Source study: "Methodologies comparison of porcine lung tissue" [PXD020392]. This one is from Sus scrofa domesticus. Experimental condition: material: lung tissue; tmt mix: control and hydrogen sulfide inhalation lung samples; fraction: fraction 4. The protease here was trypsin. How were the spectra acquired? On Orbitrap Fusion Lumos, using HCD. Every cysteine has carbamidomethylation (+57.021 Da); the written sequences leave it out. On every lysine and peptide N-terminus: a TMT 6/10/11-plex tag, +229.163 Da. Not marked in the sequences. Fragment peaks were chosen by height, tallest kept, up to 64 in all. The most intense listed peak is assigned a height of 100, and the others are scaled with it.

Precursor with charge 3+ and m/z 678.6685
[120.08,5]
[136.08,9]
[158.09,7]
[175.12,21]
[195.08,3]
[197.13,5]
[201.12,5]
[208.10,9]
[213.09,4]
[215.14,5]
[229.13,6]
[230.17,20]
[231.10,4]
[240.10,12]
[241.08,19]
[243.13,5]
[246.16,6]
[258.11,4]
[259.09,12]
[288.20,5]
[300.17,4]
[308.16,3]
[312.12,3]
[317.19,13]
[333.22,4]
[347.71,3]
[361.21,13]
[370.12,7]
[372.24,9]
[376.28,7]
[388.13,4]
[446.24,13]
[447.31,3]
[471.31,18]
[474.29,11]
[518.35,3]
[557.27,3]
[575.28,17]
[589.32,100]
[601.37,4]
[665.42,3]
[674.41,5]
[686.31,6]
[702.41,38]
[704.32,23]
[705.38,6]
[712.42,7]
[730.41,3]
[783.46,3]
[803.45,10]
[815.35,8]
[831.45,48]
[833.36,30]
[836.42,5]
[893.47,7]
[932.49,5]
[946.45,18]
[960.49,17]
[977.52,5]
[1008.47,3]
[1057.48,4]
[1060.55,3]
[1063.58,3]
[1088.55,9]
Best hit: MLDLEEQLEEEEAAR
Match confidence: almost certain
Next best: none in contention
Mods: only the fixed ones
Elemental formula: C82[13C]4H141N20[15N]O33S
Precursor mass error: +0.5 ppm
Intensity explained: 79%
Bond coverage: 14 of 14
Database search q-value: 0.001
Precursor neutral mass: 2032.984 Da
Termini: one end was not made by the enzyme
Identified fragments: 175.12 y1; 246.16 y2; 317.19 y3; 446.24 y4; 575.28 y5; 704.32 y6; 833.36 y7; 946.45 y8; 361.21 b1; 474.29 b2; 589.32 b3; 702.41 b4; 831.45 b5; 960.49 b6; 1088.55 b7; 158.09 y1-NH3; 229.13 y2-NH3; 300.17 y3-NH3; 557.27 y5-H2O; 686.31 y6-H2O; 815.35 y7-H2O; 1057.48 y9-NH3; 333.22 a1; 674.41 a4; 803.45 a5; 932.49 a6; 1060.55 a7; 215.14 LE-CO internal; 231.10 EE-CO internal; 240.10 EQ-H2O internal; 241.08 EE-H2O internal; 243.13 LE internal; 258.11 EQ internal; 259.09 EE internal; 370.12 EEE-H2O internal; 388.13 EEE internal; 230.17 cleaved tag